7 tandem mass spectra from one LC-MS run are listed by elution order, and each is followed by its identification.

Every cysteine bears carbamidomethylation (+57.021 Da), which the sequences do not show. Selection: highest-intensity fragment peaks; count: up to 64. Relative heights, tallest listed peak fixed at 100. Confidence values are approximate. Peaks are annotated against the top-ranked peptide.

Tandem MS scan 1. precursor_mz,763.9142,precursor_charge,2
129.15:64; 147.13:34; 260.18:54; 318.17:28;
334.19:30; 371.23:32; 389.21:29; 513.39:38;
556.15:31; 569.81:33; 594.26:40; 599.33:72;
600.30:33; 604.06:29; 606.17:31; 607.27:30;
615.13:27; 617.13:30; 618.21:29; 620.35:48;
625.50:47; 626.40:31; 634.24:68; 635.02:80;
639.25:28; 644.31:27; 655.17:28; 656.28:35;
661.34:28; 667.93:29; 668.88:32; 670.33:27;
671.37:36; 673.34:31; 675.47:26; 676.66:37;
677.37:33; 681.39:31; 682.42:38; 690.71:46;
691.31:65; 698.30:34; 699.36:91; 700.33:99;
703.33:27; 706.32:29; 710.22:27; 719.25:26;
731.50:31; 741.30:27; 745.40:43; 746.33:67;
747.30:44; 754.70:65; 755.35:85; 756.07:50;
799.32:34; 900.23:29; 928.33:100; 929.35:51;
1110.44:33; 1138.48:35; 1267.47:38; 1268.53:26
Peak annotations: 129.15 = a1+ or y1-H2O+; 147.13 = y1+; 260.18 = y2+; 389.21 = y3+; 599.33 = y5+; 600.30 = y5+ isotope; 670.33 = b6+; 710.22 = y6-H2O+; 754.70 = prec-H2O++; 799.32 = b7+; 928.33 = b8+; 929.35 = b8+ isotope; 1138.48 = b10+; 1267.47 = b11+; 1268.53 = b11+ isotope
Ranking:
1. RPSSNKEEPIELK (confidence 0.99)
Backbone bonds with an ion: 6 of 12
Source protein: Calponin-homology (CH) domain-containing protein (A0A913WYH0)
Position in protein: 2234-2246
Species: Exaiptasia diaphana
Stretches of unproven order: R1-K6, P9-I10

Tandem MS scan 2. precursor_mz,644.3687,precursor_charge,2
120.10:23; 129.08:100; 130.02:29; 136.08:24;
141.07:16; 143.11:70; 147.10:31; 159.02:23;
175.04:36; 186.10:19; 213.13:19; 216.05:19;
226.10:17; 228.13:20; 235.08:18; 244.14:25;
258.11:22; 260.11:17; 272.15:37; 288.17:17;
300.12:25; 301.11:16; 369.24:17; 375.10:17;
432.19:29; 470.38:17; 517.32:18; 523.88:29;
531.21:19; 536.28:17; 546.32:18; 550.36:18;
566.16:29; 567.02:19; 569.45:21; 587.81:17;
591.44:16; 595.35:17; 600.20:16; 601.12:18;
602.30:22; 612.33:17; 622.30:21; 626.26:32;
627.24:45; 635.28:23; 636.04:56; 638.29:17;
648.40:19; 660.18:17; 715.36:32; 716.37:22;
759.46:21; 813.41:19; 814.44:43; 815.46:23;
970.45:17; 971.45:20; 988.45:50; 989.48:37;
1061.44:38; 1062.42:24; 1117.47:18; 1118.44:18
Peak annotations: 175.04 = y1+; 300.12 = b3-H2O+; 375.10 = b4+; 432.19 = y3+; 531.21 = y4+; 550.36 = y10++; 602.30 = y5+; 635.28 = prec-H2O++; 715.36 = y6+; 814.44 = y7+; 815.46 = y7+ isotope; 970.45 = y9+
Ranking:
1. TSEGVVLAVEKR (confidence 0.99)
Backbone bonds with an ion: 9 of 11
Source protein: Proteasome subunit alpha type (A0A913XI69)
Position in protein: 42-53
Species: Exaiptasia diaphana
Stretches of unproven order: T1-S2, E10-K11

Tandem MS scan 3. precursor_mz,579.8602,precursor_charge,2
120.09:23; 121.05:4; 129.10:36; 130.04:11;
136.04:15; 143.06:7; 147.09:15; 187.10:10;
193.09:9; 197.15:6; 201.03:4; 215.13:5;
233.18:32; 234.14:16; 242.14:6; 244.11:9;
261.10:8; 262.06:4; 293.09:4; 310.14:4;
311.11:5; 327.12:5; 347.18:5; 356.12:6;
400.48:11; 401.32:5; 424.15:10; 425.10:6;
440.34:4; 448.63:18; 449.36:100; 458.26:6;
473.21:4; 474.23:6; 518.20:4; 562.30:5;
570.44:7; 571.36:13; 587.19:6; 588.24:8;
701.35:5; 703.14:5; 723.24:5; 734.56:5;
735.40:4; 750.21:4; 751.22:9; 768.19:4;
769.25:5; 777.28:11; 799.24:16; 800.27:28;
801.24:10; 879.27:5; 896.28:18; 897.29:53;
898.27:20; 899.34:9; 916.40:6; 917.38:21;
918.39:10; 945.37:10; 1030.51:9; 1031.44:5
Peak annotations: 129.10 = y1-H2O+; 147.09 = y1+; 311.11 = b3-H2O+; 347.18 = y3+; 440.34 = b4-H2O+; 458.26 = b4+; 570.44 = y5-H2O+; 588.24 = y5+; 701.35 = y6+; 917.38 = y8+; 918.39 = y8+ isotope; 1030.51 = y9+; 1031.44 = y9+ isotope
Ranking:
1. KLSELQISLK (confidence 0.90)
Backbone bonds with an ion: 6 of 9
Source protein: Uncharacterized protein (A0A913XQA7)
Position in protein: 2370-2379
Species: Exaiptasia diaphana
Stretches of unproven order: S3-E4, Q6-I7, S8-L9

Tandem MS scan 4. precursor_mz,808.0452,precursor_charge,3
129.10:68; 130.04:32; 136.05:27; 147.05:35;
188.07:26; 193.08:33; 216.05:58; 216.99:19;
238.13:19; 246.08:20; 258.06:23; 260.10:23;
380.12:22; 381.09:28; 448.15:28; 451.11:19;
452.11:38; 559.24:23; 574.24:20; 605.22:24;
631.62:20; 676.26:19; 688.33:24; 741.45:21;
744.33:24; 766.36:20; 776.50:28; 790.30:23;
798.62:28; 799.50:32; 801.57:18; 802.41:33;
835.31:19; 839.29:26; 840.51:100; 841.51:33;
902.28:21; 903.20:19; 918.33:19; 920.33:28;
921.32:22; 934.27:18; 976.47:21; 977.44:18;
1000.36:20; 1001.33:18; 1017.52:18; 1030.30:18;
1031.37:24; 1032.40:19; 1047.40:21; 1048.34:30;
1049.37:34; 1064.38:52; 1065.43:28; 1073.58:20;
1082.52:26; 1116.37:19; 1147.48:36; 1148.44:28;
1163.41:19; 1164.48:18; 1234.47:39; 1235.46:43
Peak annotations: 129.10 = y1-H2O+; 136.05 = Imm-Y; 147.05 = y1+; 258.06 = b2-H2O+; 260.10 = y2+; 574.24 = y10++; 605.22 = y5+; 631.62 = y11++; 676.26 = y6+; 688.33 = y12++; 802.41 = prec-H2O+++; 839.29 = y7+; 902.28 = y16++; 934.27 = b8+; 976.47 = y8+; 1047.40 = b9+; 1147.48 = y10+ or y20++
Ranking:
1. KFNDDGQELIDGNHYASEEIK (confidence 0.99)
Backbone bonds with an ion: 11 of 20
Source protein: Spectrin alpha chain (A0A913XIN2)
Position in protein: 423-443
Species: Exaiptasia diaphana
Stretches of unproven order: K1-D5, G6-E8, G12-N13, S17-E19

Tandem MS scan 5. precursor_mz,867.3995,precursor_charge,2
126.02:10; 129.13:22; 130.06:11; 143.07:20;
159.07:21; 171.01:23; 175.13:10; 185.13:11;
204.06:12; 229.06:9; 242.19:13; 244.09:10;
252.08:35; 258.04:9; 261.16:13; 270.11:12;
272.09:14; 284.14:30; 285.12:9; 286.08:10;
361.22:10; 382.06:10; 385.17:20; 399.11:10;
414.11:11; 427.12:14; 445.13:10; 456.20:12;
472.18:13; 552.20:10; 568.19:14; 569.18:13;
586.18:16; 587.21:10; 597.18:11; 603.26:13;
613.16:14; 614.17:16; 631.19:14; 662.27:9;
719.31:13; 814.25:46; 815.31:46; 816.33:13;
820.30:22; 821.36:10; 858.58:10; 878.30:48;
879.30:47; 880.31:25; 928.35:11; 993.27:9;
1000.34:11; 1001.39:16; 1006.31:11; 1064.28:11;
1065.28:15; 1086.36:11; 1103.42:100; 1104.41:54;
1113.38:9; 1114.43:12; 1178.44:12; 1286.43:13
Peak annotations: 129.13 = y1-H2O+; 159.07 = Imm-W; 244.09 = y2-NH3+; 261.16 = y2+; 427.12 = b4-H2O+; 445.13 = b4+; 552.20 = y11++; 603.26 = a5+; 613.16 = b5-H2O+; 614.17 = b5-NH3+; 631.19 = b5+; 662.27 = y6+; 719.31 = y7+; 815.31 = b7+; 816.33 = b7+ isotope; 820.30 = y8+; 821.36 = y8+ isotope; 858.58 = prec-H2O++; 1006.31 = y10+; 1103.42 = y11+; 1104.41 = y11+ isotope
Ranking:
1. ESNNWPSVTGGSAWNK (confidence 0.99)
Backbone bonds with an ion: 8 of 15
Source protein: Glycosyl hydrolase family 13 catalytic domain-containing protein (A0A913XXK1)
Position in protein: 194-209
Species: Exaiptasia diaphana
Stretches of unproven order: E1-N4, G11-W14, N15-K16

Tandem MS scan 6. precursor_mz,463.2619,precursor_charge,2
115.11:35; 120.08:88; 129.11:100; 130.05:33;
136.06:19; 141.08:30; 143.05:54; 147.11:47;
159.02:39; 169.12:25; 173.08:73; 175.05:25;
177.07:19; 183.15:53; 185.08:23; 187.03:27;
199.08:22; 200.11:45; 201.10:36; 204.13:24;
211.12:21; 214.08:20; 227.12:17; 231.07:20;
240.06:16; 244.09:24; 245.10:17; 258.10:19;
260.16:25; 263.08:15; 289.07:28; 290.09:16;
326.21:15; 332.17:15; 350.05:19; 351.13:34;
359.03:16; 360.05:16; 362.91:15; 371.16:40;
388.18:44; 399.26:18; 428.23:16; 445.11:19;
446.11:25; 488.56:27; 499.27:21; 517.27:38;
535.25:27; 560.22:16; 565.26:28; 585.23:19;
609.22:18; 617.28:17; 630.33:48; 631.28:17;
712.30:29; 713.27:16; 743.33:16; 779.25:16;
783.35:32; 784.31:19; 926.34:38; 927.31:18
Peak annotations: 115.11 = a2+; 120.08 = Imm-F; 129.11 = y1-H2O+; 143.05 = b2+; 147.11 = y1+; 187.03 = y2-NH3+; 204.13 = y2+; 214.08 = b3+; 351.13 = y3+; 565.26 = y5+; 712.30 = y6+; 713.27 = y6+ isotope; 779.25 = b8+; 783.35 = y7+; 784.31 = y7+ isotope
Ranking:
1. AAAFTLFGK (confidence 0.99)
Backbone bonds with an ion: 6 of 8
Source protein: Maestro heat-like repeat-containing protein family member 1 (A0A913YVS3)
Position in protein: 1457-1465
Species: Exaiptasia diaphana
Stretches of unproven order: T5-L6

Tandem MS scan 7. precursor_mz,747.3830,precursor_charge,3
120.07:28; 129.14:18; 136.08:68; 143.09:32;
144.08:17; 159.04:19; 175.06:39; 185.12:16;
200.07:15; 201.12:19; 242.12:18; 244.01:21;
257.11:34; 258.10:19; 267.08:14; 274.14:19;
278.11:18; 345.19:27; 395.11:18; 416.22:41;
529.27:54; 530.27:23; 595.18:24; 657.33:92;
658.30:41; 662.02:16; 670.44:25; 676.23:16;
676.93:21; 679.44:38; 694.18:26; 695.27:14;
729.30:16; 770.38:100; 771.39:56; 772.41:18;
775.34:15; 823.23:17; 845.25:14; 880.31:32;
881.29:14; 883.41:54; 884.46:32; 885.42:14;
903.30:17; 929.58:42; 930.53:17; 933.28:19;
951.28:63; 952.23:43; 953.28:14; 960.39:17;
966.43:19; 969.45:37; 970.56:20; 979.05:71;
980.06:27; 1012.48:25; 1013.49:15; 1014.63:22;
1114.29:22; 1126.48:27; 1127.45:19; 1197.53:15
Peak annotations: 136.08 = Imm-Y; 175.06 = y1+; 257.11 = y2-NH3+; 267.08 = b2+; 274.14 = y2+; 345.19 = y3+; 395.11 = b3+; 416.22 = y4+; 529.27 = y5+; 530.27 = y5+ isotope; 595.18 = b5+; 657.33 = y6+; 658.30 = y6+ isotope; 670.44 = b12-H2O++; 676.23 = b6-H2O+; 679.44 = b12++; 694.18 = b6+; 695.27 = b6+ isotope; 770.38 = y7+; 771.39 = y7+ isotope; 823.23 = b7+ or y15++; 880.31 = b8+; 881.29 = b8+ isotope; 883.41 = y8+; 884.46 = y8+ isotope; 933.28 = b9-H2O+; 951.28 = b9+; 952.23 = b9+ isotope; 1012.48 = y9+; 1013.49 = y9+ isotope; 1114.29 = b10+; 1126.48 = y10+; 1127.45 = y10+ isotope
Ranking:
1. EHQAEVEGAYNELLQLAAVR (confidence 0.99)
Backbone bonds with an ion: 16 of 19
Stretches of unproven order: E1-H2, A4-E5, E7-G8

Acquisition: The sample was taken from Exaiptasia diaphana. The sample: material: host tissue fraction (symbionts removed). The digesting enzyme was trypsin. Spectra were acquired by HCD fragmentation; the instrument was Orbitrap Fusion Lumos. The fragment scans are low resolution (about ±0.5 m/z).